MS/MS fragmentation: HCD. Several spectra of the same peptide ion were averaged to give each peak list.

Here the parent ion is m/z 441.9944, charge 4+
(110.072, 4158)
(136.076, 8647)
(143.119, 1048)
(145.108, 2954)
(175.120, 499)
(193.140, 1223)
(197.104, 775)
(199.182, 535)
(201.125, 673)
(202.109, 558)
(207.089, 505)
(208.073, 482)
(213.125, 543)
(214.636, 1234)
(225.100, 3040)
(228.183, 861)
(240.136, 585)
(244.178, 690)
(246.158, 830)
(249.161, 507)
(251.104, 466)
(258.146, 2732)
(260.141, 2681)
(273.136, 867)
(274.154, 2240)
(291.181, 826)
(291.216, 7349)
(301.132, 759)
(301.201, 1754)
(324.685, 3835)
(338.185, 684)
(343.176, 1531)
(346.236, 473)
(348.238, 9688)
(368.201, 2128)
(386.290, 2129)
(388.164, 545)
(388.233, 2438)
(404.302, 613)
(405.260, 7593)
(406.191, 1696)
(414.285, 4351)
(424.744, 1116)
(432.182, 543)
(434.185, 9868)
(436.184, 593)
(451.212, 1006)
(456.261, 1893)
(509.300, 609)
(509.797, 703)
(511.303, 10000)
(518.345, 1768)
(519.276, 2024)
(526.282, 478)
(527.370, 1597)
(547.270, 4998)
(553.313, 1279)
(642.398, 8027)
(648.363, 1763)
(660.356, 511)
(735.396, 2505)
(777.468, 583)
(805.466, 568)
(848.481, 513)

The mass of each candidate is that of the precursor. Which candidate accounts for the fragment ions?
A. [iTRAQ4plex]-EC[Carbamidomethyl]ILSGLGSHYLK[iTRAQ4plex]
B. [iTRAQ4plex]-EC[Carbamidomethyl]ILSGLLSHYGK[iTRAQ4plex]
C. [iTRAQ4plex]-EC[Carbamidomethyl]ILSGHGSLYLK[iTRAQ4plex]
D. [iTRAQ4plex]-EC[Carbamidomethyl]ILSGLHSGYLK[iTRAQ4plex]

B ([iTRAQ4plex]-EC[Carbamidomethyl]ILSGLLSHYGK[iTRAQ4plex]). Matched b and y fragment ions: 10 for A, 15 for B, 8 for C and 10 for D.

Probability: 0.99
Peak labels: 511.30 is y_3+; 434.19 is b_2+; 348.24 is y_2+; 136.08 is Y immonium; 291.22 is y_1+; 547.27 is b_3+; 110.07 is H immonium; 324.69 is y_4++; 225.10 is int. SH; 145.11 is whole tag; 258.15 is int. LSG; 735.40 is y_5+; 274.15 is b_1+; 368.20 is y_5++; 519.28 is a_3+; 648.36 is y_4+; 406.19 is a_2+; 553.31 is y_9++; 424.74 is y_6++; 273.14 is int. HY-CO; 246.16 is a_1+; 197.10 is int. SH-CO; 301.13 is int. HY; 509.80 is y_8++; 338.19 is int. LSH; 201.13 is int. LS; 240.14 is int. LSG-H2O; 388.16 is int. SHY; 848.48 is y_6+; 660.36 is b_4+; 207.09 is int. SH-H2O